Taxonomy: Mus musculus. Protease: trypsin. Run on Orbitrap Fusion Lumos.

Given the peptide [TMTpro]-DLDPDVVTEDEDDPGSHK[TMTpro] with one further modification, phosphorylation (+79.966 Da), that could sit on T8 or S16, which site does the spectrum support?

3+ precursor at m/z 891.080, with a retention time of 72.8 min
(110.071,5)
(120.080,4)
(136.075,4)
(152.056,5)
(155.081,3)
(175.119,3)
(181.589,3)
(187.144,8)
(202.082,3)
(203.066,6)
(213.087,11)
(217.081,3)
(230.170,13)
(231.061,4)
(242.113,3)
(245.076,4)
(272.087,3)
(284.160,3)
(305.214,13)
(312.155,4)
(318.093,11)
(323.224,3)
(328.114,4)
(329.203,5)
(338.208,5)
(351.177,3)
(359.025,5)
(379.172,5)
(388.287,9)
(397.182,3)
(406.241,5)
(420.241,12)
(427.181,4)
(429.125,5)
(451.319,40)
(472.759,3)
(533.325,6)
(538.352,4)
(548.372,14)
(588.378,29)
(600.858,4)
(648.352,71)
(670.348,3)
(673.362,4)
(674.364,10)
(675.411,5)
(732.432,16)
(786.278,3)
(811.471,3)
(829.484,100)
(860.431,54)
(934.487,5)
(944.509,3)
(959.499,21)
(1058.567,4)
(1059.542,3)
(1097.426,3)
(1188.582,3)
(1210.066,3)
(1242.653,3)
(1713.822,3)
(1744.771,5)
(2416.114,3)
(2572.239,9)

The peptide is [TMTpro]-DLDPDVVT[Phospho]EDEDDPGSHK[TMTpro]; the site is T8. On the basis of y3++ at 338.208, y4 at 732.432 and y5 at 829.484, the site that fits is T8, not S16.

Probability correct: 99%
Peaks accounted for:
immonium H 110.071
PG internal 155.081
DD-CO internal 203.066
DP internal 213.087
ED-CO internal 217.081
DD internal 231.061
PGS internal 242.113
ED internal 245.076
whole tag 305.214
PDV internal 312.155
DPD internal 328.114
y3-H2O++ 329.203
y3++ 338.208
PGSH internal 379.172
y5-H2O++ 406.241
b1 420.241
DPDV internal 427.181
y1 451.319
y6++ 472.759
b2 533.325
y2 588.378
b3 648.352
y3 675.411
y4 732.432
y5-H2O 811.471
y5 829.484
b5 860.431
y6 944.509
b6 959.499
b7 1058.567
y7 1059.542
y8 1188.582
y13-H3PO4 1713.822
b13-H3PO4 1744.771